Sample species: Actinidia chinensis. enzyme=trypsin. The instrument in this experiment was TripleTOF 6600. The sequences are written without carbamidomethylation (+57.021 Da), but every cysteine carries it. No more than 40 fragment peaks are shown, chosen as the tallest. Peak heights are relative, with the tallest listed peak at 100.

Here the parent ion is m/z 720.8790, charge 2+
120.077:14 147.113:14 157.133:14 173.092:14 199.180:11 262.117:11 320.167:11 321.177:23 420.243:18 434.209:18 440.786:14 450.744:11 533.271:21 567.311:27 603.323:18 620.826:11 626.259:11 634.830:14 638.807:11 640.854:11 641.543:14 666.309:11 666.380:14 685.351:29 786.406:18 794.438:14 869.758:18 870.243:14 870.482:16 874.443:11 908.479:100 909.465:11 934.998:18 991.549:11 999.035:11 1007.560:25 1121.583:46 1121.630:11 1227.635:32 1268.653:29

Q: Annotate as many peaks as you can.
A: y1+ = 147.113, y3+ = 321.177, y4+ = 420.243, y5+ = 567.311, y6+ = 666.380, y7+ = 794.438, y8+ = 908.479, y9+ = 1007.560, y10+ = 1121.583, y11+ = 1268.653, y11++ = 634.830, b2+ = 173.092, b4+ = 434.209, b5+ = 533.271, b8+ = 874.443, internal FN = 262.117

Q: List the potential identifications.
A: TAFNVNQVFVSSK
Confidence: 99%

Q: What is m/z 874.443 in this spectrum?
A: Assignment for m/z 874.443: b8+, i.e. the first 8 residues (TAFNVNQV), charge 1+.

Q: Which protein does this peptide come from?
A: Prolyl endopeptidase (CEY00_Acc12728, A0A2R6R057), residues 285 to 297.

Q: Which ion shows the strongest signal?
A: The ion at m/z 908.479 is y8+, corresponding to the last 8 residues (NQVFVSSK), charge 1+.